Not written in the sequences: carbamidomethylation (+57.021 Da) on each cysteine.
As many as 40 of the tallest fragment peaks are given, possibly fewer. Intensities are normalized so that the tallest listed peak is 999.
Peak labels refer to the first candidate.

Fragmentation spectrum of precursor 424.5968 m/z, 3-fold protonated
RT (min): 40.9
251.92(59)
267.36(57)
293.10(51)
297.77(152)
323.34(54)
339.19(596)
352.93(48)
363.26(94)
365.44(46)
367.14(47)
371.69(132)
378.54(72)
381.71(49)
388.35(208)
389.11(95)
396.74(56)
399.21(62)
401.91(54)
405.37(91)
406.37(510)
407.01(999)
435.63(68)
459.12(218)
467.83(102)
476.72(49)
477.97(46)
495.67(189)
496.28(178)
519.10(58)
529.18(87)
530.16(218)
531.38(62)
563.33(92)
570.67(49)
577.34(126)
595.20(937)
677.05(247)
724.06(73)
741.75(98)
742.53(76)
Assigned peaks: 459.12 -> y5 | 530.16 -> y6 +A | 339.19 -> y7²⁺ +F | 529.18 -> y11²⁺ | 496.28 -> b5 | 595.20 -> b6 +V | 371.69 -> b7²⁺ +F | 407.01 -> b8²⁺ +A | 435.63 -> b9²⁺ +G | 563.33 -> b12²⁺ +AIA
Rank 1: ITAPLVFAGAIAK (prob. 99%)
Chemical formula: C61H102N14O15 | Precursor error: +2.9 ppm | Intensity explained: 54% | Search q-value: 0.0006 | Measured neutral mass: 1270.769 Da | Stretches of unproven order: I1-T2, A3-L5, A10-A12

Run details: The sample comes from Trichococcus patagoniensis. Experimental condition: strain: DSM 18806T; material: cells; treatment: growth at 0 °C; extract: French press lysate, in-gel tryptic digest; fraction: gel slice c. Digestion was done with trypsin. For these measurements the instrument was LTQ Orbitrap and fragmentation was done by CID. Fragment m/z values are accurate only to about 0.5.